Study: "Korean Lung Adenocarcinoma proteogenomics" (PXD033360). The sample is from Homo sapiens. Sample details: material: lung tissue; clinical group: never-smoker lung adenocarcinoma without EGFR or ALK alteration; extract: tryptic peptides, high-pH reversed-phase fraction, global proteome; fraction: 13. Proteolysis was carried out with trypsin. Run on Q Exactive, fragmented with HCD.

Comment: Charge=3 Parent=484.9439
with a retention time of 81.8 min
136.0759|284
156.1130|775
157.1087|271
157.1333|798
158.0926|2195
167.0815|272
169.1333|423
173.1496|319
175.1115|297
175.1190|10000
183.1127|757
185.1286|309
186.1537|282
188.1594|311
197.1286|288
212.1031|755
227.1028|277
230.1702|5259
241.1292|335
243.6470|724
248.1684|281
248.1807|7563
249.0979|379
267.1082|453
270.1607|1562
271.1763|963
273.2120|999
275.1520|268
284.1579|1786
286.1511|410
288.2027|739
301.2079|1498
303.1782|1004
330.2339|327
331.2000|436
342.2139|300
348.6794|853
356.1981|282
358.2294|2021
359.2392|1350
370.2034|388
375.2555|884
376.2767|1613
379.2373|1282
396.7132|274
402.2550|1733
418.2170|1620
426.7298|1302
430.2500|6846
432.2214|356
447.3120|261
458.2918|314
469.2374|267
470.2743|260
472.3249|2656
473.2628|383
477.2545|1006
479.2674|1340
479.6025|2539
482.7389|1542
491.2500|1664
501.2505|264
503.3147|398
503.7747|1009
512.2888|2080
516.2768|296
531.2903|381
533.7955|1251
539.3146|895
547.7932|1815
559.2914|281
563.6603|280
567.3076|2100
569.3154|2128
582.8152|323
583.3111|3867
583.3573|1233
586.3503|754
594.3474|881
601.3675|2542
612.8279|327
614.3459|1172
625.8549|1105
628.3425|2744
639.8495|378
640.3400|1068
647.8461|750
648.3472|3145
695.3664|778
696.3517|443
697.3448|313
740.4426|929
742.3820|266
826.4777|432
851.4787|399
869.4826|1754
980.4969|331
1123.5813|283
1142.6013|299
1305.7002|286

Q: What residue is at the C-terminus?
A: Arginine [R].

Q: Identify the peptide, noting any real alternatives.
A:
#1 [TMT6plex]-AEHERELALR (0.99)

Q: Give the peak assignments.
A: 175.1190 y1 | 430.2500 b2 | 230.1702 intact tag | 583.3111 b8^2+ | 472.3249 y4 | 601.3675 y5 | 158.0926 y1-17 | 567.3076 b3 | 512.2888 y8^2+ | 547.7932 b7^2+ | 284.1579 b3^2+ | 869.4826 y7-17 | 402.2550 a2 | 491.2500 b6^2+ | 418.2170 b5-17^2+ | 482.7389 b6-17^2+ | 301.2079 b1 | 359.2392 y3 | 479.2674 precursor-17^3+ | 426.7298 b5^2+ | 379.2373 y6^2+ | 583.3573 y5-18 | 503.7747 y8-17^2+ | 273.2120 a1 | 271.1763 y2-17 | 740.4426 y6-17 | 539.3146 a3 | 348.6794 b4^2+ | 157.1333 internal LA-28 | 288.2027 y2 | 267.1082 internal EH | 696.3517 b4 | 286.1511 internal ER | 249.0979 internal EH-18 | 639.8495 b9^2+ | 185.1286 internal LA | 342.2139 y3-17 | 157.1087 y1-18 | 275.1520 b3-18^2+ | 470.2743 internal RELA

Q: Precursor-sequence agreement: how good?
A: The error is +3.5 ppm relative to the theoretical m/z of 484.9422.